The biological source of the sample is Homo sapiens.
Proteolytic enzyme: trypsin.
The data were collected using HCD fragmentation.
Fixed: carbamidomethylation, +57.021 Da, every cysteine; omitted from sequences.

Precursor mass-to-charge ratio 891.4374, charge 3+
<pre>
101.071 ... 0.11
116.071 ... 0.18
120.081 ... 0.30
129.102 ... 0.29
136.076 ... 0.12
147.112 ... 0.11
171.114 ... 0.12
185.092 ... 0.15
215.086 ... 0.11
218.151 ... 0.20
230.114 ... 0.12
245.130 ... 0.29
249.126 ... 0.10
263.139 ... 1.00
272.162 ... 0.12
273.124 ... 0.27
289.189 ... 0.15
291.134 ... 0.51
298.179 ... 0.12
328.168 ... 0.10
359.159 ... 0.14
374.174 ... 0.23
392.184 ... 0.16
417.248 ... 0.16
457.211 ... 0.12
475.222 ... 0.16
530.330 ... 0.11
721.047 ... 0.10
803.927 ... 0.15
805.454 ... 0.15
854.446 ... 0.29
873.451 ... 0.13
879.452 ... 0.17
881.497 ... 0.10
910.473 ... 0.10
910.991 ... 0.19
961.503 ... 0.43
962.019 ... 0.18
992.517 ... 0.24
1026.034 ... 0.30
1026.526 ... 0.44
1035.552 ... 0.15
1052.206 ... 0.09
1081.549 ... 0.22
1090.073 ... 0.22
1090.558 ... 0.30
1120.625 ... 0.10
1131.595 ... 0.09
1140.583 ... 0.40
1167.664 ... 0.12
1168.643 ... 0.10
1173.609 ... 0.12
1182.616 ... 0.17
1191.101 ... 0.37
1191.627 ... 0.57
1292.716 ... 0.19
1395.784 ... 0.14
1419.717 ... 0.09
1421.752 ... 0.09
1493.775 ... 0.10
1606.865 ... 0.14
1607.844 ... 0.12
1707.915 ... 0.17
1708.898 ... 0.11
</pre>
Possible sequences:
  (carb)-TFTTQETITNAETAKEWFLQAAK (90%)
Modifications: carbamylation on the N-terminus | Chemical formula: C119H182N30O40 | Theoretical neutral mass: 2671.3130 Da | Protein's organism: Homo sapiens | Precursor neutral mass: 2671.290 Da
Fragment assignments: y17++ (961.503), y20++ (1140.583), y21++ (1191.101), y18++ (1026.034), imm. F (120.081), y15++ (854.446), y1-H2O (129.102), y8 (992.517), y19-NH3++ (1081.549), y19++ (1090.073), y2 (218.151), y11 (1292.716), y16++ (910.991), y21-NH3++ (1182.616), y15 (1707.915), y4 (417.248), y3 (289.189), y14++ (803.927), internal-TQE (359.159), y14 (1606.865), y3-NH3 (272.162), imm. Q (101.071), y5 (530.330), y1 (147.112), y9 (1120.625), y20-H2O++ (1131.595), y12 (1421.752)